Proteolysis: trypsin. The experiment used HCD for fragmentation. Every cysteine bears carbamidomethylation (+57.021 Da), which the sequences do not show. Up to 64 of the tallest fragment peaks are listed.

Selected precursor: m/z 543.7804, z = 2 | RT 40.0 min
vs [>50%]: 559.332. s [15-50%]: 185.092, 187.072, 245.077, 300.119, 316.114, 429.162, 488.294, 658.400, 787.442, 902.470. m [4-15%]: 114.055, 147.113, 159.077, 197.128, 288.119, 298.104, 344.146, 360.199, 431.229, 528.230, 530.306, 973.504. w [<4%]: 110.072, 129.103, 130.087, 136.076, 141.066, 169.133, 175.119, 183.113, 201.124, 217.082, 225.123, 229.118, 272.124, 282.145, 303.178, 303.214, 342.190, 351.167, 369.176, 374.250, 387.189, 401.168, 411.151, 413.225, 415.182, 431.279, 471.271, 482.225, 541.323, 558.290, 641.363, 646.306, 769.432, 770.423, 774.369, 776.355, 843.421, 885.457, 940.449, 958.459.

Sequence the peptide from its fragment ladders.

The precursor's neutral mass is 1085.546 Da, given m/z 543.7804 and charge 2+.

y series, C-terminal end first, starting from the mass of water plus a proton (19.018):
y1 147.113: +128.095 = K
y2 303.214: +156.101 = R
y3 374.250: +71.036 = A
y ion 488.294: +114.044 = tentatively N, or G + G
y ion 559.332: +71.038 = A
y ion 658.400: +99.068 = V
y ion 787.442: +129.042 = E
y ion 902.470: +115.028 = D
y ion 973.504: +71.034 = A
What is left from the last y ion to MH+: 113.05 = A with the terminal +42.01

From the N-terminus, the b series, with one proton (1.007) as its origin:
b1 114.055: +113.048 = A with the terminal +42.01
b2 185.092: +71.037 = A
b3 300.119: +115.027 = D
b4 429.162: +129.043 = E
b5 528.230: +99.068 = V
b ion 940.449: +412.219 = a gap, not read here
What is left from the last b ion to MH+ less water: 128.09 = K

The steps fix (ac)-AADEVA{114.044}ARK, where a mass stands for residues that they leave open.

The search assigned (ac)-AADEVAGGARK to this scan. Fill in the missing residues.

114.044: GG, 114.043 by calculation
Whole peptide: calculated 1085.547 Da, measured 1085.546.

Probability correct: 99%
Annotation:
y1	147.113
y2	303.214
y3	374.250
y5	488.294
y6	559.332
y7	658.400
y8	787.442
y9	902.470
y10	973.504
b1	114.055
b2	185.092
b3	300.119
b4	429.162
b5	528.230
b10	940.449
y1-H2O	129.103
y1-NH3	130.087
y5-NH3	471.271
y8-H2O	769.432
y8-NH3	770.423
b4-H2O	411.151
a3	272.124
a4	401.168
AD-CO internal	159.077
AD internal	187.072
EV-CO internal	201.124
DE-CO internal	217.082
EV internal	229.118
DE internal	245.077
ADE-H2O internal	298.104
ADE internal	316.114
GGAR internal	342.190
DEV internal	344.146
ADEV internal	415.182